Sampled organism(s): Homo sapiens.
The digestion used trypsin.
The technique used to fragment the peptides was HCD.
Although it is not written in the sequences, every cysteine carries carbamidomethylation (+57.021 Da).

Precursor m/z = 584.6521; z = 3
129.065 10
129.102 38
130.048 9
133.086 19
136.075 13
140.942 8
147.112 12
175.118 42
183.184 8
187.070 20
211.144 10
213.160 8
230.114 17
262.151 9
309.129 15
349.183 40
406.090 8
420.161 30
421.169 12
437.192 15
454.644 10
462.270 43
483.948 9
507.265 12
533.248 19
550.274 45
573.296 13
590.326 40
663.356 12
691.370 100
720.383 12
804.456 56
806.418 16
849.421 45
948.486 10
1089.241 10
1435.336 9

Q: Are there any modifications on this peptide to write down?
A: Yes: carbamylation on the N-terminus.

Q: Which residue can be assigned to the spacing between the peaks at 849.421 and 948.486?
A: Spacing 99.065 -> valine (V), residue mass 99.068.

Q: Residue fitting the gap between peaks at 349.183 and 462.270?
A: It works out to 113.087, which fits leucine or isoleucine (L/I) (residue mass 113.084).

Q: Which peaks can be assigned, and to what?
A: y1 175.12 | y2 262.15 | y3 349.18 | y4 462.27 | y5 590.33 | y6 691.37 | y7 804.46 | b2 309.13 | b3 437.19 | b4 550.27 | b5 663.36 | b6 720.38 | b7 849.42 | b8 948.49 | y5-17 573.30 | b3-17 420.16 | b4-17 533.25 | internal GE 187.07 | internal VL 213.16 | internal TQ 230.11

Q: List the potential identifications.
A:
1. (carb)-HQQLLGEVLTQLSSR (prob. 0.99)

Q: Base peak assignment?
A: Peak m/z 691.370 -> y6: the last 6 residues (TQLSSR), charge 1+.

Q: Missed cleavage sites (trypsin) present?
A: Count: 0.

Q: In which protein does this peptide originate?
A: Cullin-1 (CUL1, Q13616), residues 727 to 741.